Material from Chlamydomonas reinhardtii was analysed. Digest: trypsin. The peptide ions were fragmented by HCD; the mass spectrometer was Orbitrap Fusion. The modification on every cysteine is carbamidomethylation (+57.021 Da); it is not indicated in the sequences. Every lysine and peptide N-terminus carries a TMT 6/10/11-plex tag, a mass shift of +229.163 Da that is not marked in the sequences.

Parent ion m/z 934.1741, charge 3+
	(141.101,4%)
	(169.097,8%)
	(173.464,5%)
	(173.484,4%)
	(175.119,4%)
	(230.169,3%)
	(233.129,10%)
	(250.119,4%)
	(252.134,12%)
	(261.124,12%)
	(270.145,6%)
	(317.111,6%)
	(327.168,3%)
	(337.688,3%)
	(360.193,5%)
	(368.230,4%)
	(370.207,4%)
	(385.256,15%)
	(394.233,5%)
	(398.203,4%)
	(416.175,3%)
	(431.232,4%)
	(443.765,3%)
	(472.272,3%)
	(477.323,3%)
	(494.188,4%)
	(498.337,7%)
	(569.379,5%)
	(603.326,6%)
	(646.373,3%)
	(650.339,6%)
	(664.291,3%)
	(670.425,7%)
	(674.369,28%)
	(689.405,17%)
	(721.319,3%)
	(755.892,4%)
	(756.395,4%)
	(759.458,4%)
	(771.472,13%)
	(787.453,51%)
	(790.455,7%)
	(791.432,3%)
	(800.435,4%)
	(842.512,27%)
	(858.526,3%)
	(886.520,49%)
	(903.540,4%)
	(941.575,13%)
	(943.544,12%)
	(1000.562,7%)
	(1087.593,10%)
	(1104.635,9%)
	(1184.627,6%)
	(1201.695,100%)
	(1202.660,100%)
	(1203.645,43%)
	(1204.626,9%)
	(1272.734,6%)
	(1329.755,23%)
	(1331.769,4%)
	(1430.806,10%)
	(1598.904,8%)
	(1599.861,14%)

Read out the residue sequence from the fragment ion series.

The precursor at m/z 934.1741 with charge 3+ has a neutral mass of 2799.500 Da.

y series, read from the C-terminus, starting from water plus a proton (19.018):
y1 175.119: +156.101 = R
y3 385.256: +210.137 = a gap that fits L/I + P (order open)
y4 498.337: +113.081 = L/I
y5 569.379: +71.042 = A
y6 670.425: +101.046 = T
y7 771.472: +101.047 = T
y8 842.512: +71.040 = A
y9 941.575: +99.063 = V
y10 1104.635: +163.060 = Y
y11 1201.695: +97.060 = P
y12 1272.734: +71.039 = A
y13 1329.755: +57.021 = G
y14 1430.806: +101.051 = T
y16 1598.904: +168.098 = a gap that fits A + P (order open)
The whole peptide (MH+) lies 1201.60 above the last y ion, matching an unresolved gap

b ions, from the N-terminus, starting at a proton (1.007):
b ion 603.326: +602.319 = an unresolved gap
b ion 674.369: +71.043 = A
b ion 787.453: +113.084 = L/I
b ion 886.520: +99.067 = V
b ion 943.544: +57.024 = G
b ion 1000.562: +57.018 = G
b ion 1087.593: +87.031 = S

b 1087.593 plus y 1598.904 differs from the neutral mass plus two protons by 115.02 = D

These steps get as far as <602.319>ALVGGSD<168.098>TGAPYVATTAL<210.137>R, leaving the gaps open. Leu and Ile weigh the same, so both are written L.

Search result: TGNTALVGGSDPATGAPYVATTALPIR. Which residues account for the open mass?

(tmt)-TGNT weighs 602.323, for the gap of 602.319.
PA weighs 168.090, for the gap of 168.098.
PI weighs 210.137, for the gap of 210.137.
The peptide's calculated mass is 2799.497 Da.

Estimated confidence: 99%
Peak assignments: 175.12 y1; 385.26 y3; 498.34 y4; 569.38 y5; 670.43 y6; 771.47 y7; 842.51 y8; 941.58 y9; 1104.64 y10; 1201.70 y11; 1272.73 y12; 1329.76 y13; 1430.81 y14; 1598.90 y16; 603.33 b4; 674.37 b5; 787.45 b6; 886.52 b7; 943.54 b8; 1000.56 b9; 1087.59 b10; 368.23 y3-NH3; 791.43 y16-NH3++; 1184.63 b11-H2O; 646.37 a5; 759.46 a6; 858.53 a7; 141.10 int PA-CO; 169.10 int PA; 233.13 int PY-CO; 252.13 int PAT-H2O; 261.12 int PY; 270.15 int PAT; 317.11 int GGSD; 327.17 int PATG; 360.19 int PYV; 398.20 int PATGA; 431.23 int APYV; 230.17 whole tag